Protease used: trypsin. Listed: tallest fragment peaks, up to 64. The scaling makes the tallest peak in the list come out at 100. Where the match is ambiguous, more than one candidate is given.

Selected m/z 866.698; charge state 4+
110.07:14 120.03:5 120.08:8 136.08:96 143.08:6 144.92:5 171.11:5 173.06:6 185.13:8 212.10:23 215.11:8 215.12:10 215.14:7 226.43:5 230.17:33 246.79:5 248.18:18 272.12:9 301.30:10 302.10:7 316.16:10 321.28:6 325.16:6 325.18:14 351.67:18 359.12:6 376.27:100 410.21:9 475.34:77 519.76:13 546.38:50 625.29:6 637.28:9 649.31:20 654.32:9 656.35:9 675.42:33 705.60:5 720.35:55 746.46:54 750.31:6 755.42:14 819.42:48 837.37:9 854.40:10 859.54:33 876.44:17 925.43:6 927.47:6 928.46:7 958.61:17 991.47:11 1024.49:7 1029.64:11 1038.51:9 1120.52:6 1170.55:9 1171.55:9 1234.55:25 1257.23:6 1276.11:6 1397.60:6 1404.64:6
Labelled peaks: 136.08 (Y immonium), 171.11 (int. AV), 173.06 (int. GD), 185.13 (int. AL), 212.10 (int. PN), 230.17 (whole tag), 272.12 (int. VGD), 302.10 (int. GDE), 325.18 (int. PNL), 359.12 (int. GDEG), 376.27 (y1), 475.34 (y2), 546.38 (y3), 649.31 (b4), 656.35 (b5-CH4SO), 675.42 (y4), 720.35 (b5), 746.46 (y5), 755.42 (b6-CH4SO), 819.42 (b6), 859.54 (y6), 876.44 (b7), 927.47 (b8-CH4SO), 958.61 (y7), 991.47 (b8), 1029.64 (y8), 1170.55 (b11-CH4SO), 1171.55 (b11-CH4SO iso1), 1234.55 (b11)
Peptide call: [TMT6plex]-GM[Oxidation]NTAVGDEGGYAPNLGSNAEALAVIAEAVK[TMT6plex]
Certainty: very strong
Elemental formula: C143[13C]8H245N37[15N]2O51S
Calculated monoisotopic mass: 3462.7706 Da
Explained intensity: 75%
Cleavages seen: 14 of 30
Neutral mass: 3462.763 Da
Order taken from the database: G1-T4, E9-G11, Y12-L23